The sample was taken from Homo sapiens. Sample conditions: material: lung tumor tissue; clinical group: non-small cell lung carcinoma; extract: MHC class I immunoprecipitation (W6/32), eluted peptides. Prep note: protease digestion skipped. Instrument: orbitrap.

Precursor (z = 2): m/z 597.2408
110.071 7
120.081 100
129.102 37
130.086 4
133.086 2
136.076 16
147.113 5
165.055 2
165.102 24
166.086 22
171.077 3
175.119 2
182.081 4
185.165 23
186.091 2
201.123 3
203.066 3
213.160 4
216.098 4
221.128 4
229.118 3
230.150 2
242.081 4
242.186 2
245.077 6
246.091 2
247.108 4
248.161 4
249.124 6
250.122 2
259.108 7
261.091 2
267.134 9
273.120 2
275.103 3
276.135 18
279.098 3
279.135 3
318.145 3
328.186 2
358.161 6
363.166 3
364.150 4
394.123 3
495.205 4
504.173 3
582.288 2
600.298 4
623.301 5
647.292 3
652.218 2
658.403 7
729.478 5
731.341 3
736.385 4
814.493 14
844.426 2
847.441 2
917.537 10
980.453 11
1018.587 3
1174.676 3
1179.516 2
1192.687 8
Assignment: FQYDDSGNTF (prob. 90%)
Modified residues: none
Elemental formula: C53H68N12O20
Precursor mass error: -0.2 ppm
Explained intensity: 41%
Cleavages seen: 3 of 9
Measured neutral mass: 1192.467 Da
Order taken from the database: F1-Q2, Y3-N8
Ions assigned: 166.086: y1+, 267.134: y2+, 276.135: b2+, 249.124: y2-H2O+, 363.166: y3-H2O+, 364.150: y3-NH3+, 259.108: b2-NH3+, 652.218: b5-NH3+, 273.120: internal GNT, 394.123: internal YDD, 120.081: imm(F), 136.076: imm(Y)